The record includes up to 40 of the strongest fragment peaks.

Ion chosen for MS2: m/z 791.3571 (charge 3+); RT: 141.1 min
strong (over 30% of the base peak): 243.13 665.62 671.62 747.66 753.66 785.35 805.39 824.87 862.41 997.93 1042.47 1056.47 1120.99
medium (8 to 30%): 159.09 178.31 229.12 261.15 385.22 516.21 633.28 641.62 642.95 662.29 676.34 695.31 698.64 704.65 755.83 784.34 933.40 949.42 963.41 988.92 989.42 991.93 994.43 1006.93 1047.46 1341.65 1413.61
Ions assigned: 261.15 = y2+ +EL | 1413.61 = y12+ | 385.22 = b3+ +RLD | 676.34 = b5+ +YQ | 805.39 = b6+ +E | 862.41 = b7+ +G | 963.41 = b16++ | 1006.93 = b17++ +S | 1056.47 = b18++ +V | 1120.99 = b19++ +E | 243.13 = y2-H2O+ | 997.93 = b17-H2O++ | 1047.46 = b18-H2O++ | 785.35 = prec-H2O+++ | 229.12 = int LD | 159.09 = immonium W
Best hit: RLDYQEGPPGVEISC(cam)WSVEL plus a calcium ion in place of two protons (+37.947 Da), site not determined, probability 0.40; or anything else, probability 0.60

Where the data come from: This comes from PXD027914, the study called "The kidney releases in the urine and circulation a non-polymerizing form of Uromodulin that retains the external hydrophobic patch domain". The sample under study is from Homo sapiens. The study asks whether a non-polymerizing form of uromodulin that keeps the external hydrophobic patch (THP+EHP) exists in urine and serum. Uromodulin was immunoprecipitated from human urine (after removing polymerizing THP) or from serum and digested with trypsin or chymotrypsin to map its C terminus by LC-MS/MS with different fragmentation modes. Sample conditions: method: Orbitrap Fusion Lumos, trypsin digest, EThcD. Proteins were subjected to digestion with trypsin. Fragmentation was done with HCD.